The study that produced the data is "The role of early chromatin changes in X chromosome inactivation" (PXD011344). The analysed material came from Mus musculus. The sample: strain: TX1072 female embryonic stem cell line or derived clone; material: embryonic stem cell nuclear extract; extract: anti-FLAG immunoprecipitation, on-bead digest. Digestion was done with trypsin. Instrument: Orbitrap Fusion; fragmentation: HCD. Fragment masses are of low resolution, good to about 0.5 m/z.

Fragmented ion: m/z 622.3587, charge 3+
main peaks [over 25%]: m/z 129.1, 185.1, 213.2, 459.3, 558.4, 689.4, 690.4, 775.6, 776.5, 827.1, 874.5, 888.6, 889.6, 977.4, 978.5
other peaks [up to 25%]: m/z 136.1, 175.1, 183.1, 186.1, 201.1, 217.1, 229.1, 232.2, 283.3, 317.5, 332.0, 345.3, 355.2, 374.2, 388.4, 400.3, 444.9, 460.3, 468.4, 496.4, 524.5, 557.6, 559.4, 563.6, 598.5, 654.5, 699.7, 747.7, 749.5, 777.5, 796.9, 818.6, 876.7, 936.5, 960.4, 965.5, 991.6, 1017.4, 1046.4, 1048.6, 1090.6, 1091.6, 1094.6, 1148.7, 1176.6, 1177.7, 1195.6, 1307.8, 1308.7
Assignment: LVVRPPIICGQMVNLGR
Conf.: 99%
Runners-up: -
PTMs: none
Monoisotopic mass: 1864.0539 Da
Error: +0.2 ppm
Intensity explained: 72%
Cleavages seen: 15 of 16
Measured neutral mass: 1864.054 Da
Residues the ladder does not order: V3-R4
Peaks accounted for: 175.1 y1, 185.1 a2, 213.2 b2, 232.2 y2, 283.3 b5^2+, 332.0 b6^2+, 345.3 y3, 388.4 b7^2+, 444.9 b8^2+, 459.3 y4, 460.3 y4 iso1, 468.4 b4, 496.4 b9^2+, 558.4 y5, 559.4 y5 iso1, 654.5 b12^2+, 689.4 y6, 690.4 y6 iso1, 699.7 y13^2+, 775.6 b7, 776.5 b7 iso1, 827.1 y15^2+, 874.5 y8, 876.7 y16^2+, 888.6 b8, 889.6 b8 iso1, 977.4 y9, 978.5 y9 iso1, 991.6 b9, 1048.6 b10, 1090.6 y10, 1148.7 a11, 1176.6 b11, 1177.7 b11 iso1, 1307.8 b12